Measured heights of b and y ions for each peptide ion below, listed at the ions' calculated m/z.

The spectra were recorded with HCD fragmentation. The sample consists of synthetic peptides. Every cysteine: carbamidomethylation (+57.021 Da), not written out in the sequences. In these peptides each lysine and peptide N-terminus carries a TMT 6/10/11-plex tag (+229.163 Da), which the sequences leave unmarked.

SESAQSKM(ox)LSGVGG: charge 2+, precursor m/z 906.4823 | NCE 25
317.202, int 3 [b1];
376.183, int 2 [y5];
446.245, int 12 [b2];
533.277, int 5 [b3];
588.835, int 7 [b7++];
604.314, int 6 [b4];
662.353, int 8 [b8++];
718.895, int 19 [b9++];
732.373, int 8 [b5];
762.411, int 26 [b10++];
790.921, int 19 [b11++];
819.405, int 3 [b6];
840.456, int 100 [b12++];
868.966, int 24 [b13++];
1080.592, int 5 [y9];
1176.662, int 3 [b7];
1208.651, int 3 [y10];
1279.688, int 3 [y11];
1366.720, int 5 [y12]

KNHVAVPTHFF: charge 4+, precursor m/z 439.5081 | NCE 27
166.086, int 2 [y1];
280.181, int 11 [b3+++];
313.155, int 4 [y2];
313.204, int 19 [b4+++];
324.661, int 6 [y5++];
336.883, int 28 [b5+++];
351.239, int 7 [b2++];
369.906, int 4 [b6+++];
419.769, int 100 [b3++];
435.940, int 1 [b8+++];
450.214, int 6 [y3];
469.303, int 11 [b4++];
481.626, int 2 [b9+++];
504.821, int 27 [b5++];
551.261, int 2 [y4];
554.356, int 11 [b6++];
648.314, int 18 [y5];
653.406, int 4 [b8++];
747.382, int 3 [y6];
818.420, int 4 [y7]

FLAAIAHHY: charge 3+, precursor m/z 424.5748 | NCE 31
182.081, int 3 [y1];
228.603, int 1 [y3++];
264.122, int 3 [y4++];
319.140, int 61 [y2];
320.664, int 4 [y5++];
356.182, int 1 [y6++];
377.239, int 45 [b1];
456.199, int 15 [y3];
490.323, int 73 [b2];
527.236, int 30 [y4];
561.360, int 100 [b3];
632.397, int 72 [b4];
640.320, int 13 [y5];
711.357, int 9 [y6];
745.481, int 5 [b5];
782.394, int 2 [y7];
816.518, int 5 [b6]

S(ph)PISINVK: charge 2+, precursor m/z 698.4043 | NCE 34
376.276, int 43 [y1];
397.169, int 100 [b1];
475.344, int 18 [y2];
500.324, int 4 [y7++];
589.387, int 38 [y3];
607.305, int 10 [b3];
702.471, int 18 [y4];
789.503, int 35 [y5];
902.587, int 5 [y6];
921.464, int 3 [b6];
999.640, int 85 [y7];
1020.533, int 2 [b7]

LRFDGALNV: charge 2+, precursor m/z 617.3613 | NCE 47
118.086, int 8 [y1];
232.129, int 9 [y2];
343.254, int 18 [b1];
381.229, int 100 [b4++];
409.740, int 39 [b5++];
445.258, int 24 [b6++];
499.355, int 8 [b2];
501.800, int 8 [b7++];
558.822, int 6 [b8++];
646.424, int 6 [b3];
761.451, int 27 [b4];
818.472, int 28 [b5];
889.509, int 20 [b6];
1002.593, int 2 [b7]

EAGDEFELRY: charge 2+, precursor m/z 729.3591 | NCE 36
182.081, int 5 [y1];
338.182, int 6 [y2];
359.213, int 37 [b1];
364.192, int 5 [y5++];
430.250, int 16 [b2];
451.266, int 61 [y3];
487.271, int 7 [b3];
580.309, int 3 [y4];
602.298, int 81 [b4];
638.822, int 19 [b9++];
727.377, int 27 [y5];
731.341, int 100 [b5];
856.420, int 67 [y6];
878.409, int 56 [b6];
971.447, int 3 [y7];
1007.452, int 99 [b7];
1028.468, int 14 [y8];
1099.505, int 46 [y9];
1120.536, int 21 [b8]

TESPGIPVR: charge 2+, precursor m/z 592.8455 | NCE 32
175.119, int 71 [y1];
331.218, int 14 [b1];
371.240, int 14 [y3];
460.260, int 43 [b2];
547.292, int 29 [b3];
638.398, int 29 [y6];
701.367, int 43 [b5];
725.430, int 43 [y7];
814.451, int 100 [b6];
854.473, int 29 [y8];
1010.572, int 29 [b8]